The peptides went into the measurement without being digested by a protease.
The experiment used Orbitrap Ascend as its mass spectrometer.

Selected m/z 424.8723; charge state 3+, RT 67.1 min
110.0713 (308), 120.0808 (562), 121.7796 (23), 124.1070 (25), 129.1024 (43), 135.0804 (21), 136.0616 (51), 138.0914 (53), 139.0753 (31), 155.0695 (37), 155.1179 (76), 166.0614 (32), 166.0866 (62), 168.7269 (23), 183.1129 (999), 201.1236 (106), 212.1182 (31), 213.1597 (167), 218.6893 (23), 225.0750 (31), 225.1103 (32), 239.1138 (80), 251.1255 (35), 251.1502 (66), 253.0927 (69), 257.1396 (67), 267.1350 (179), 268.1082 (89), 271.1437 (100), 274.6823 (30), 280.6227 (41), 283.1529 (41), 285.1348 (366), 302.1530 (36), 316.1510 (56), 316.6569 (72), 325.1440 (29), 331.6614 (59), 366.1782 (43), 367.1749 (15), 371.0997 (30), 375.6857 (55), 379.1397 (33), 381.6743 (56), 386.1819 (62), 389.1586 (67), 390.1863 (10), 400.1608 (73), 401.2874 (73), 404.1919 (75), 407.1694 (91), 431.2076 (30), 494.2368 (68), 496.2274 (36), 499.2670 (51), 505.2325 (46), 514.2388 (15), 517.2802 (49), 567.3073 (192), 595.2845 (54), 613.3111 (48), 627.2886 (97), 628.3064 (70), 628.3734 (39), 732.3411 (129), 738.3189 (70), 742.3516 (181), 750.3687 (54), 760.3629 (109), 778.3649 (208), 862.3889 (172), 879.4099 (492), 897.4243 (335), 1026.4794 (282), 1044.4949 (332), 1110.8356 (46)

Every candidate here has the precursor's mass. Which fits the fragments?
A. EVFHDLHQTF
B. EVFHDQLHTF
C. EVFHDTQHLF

Select B (EVFHDQLHTF).

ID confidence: very high
Assigned peaks: 120.08 [F immonium] | 879.41 [y7-H2O] | 285.13 [internal-FH] | 897.42 [y7] | 1044.49 [y8] | 110.07 [H immonium] | 1026.48 [y8-H2O] | 742.35 [y6-H2O] | 267.14 [y2] | 760.36 [y6] | 201.12 [a2] | 239.11 [internal-HT] | 404.19 [y3] | 400.16 [internal-FHD] | 738.32 [b6-H2O] | 628.31 [y5-NH3] | 253.09 [internal-HD] | 494.24 [internal-HDQL] | 257.14 [internal-FH-CO] | 251.15 [internal-LH] | 386.18 [y3-H2O] | 166.09 [y1] | 499.27 [y4-H2O] | 517.28 [y4] | 514.24 [y8-NH3++]